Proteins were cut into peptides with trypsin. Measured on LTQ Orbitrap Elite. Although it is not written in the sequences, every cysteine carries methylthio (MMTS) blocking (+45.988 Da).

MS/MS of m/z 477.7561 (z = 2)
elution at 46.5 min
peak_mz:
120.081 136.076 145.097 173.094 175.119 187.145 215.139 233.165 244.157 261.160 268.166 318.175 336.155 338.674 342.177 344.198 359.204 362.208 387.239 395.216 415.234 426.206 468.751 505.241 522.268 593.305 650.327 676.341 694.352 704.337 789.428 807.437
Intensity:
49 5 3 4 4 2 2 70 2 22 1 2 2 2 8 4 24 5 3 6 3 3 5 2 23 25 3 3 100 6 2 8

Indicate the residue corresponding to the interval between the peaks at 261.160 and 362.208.
The two peaks differ by 101.048; this matches threonine (T), residue mass 101.048.

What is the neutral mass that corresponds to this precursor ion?
It comes to 953.498 Da, via (m/z − 1.00728) × 2.

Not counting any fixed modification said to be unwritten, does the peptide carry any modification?
None to report.

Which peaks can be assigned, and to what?
175.119 (y1 +R) | 359.204 (y3 +PS) | 522.268 (y4 +Y) | 593.305 (y5 +A) | 694.352 (y6 +T) | 807.437 (y7 +L) | 261.160 (b2 +FL) | 362.208 (b3 +T) | 342.177 (y3-NH3) | 505.241 (y4-NH3) | 676.341 (y6-H2O) | 338.674 (y6-H2O^2+) | 789.428 (y7-H2O) | 395.216 (y7-H2O^2+) | 344.198 (b3-H2O) | 415.234 (b4-H2O) | 233.165 (a2) | 468.751 (precursor-H2O^2+) | 145.097 (TA-CO internal) | 173.094 (TA internal) | 187.145 (LT-CO internal) | 215.139 (LT internal) | 336.155 (TAY internal) | 120.081 (imm. F) | 136.076 (imm. Y)

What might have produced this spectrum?
FLTAYPSR (99%)

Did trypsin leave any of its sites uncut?
None present.

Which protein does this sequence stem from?
Uncharacterized protein (POCTA_138.1.T0150358, A0A8S1SXG9, Paramecium octaurelia), residues 1571 to 1578.

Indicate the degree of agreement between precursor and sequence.
The computed m/z is 477.7558; the error is therefore +0.6 ppm.

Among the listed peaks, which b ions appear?
b2 and b3.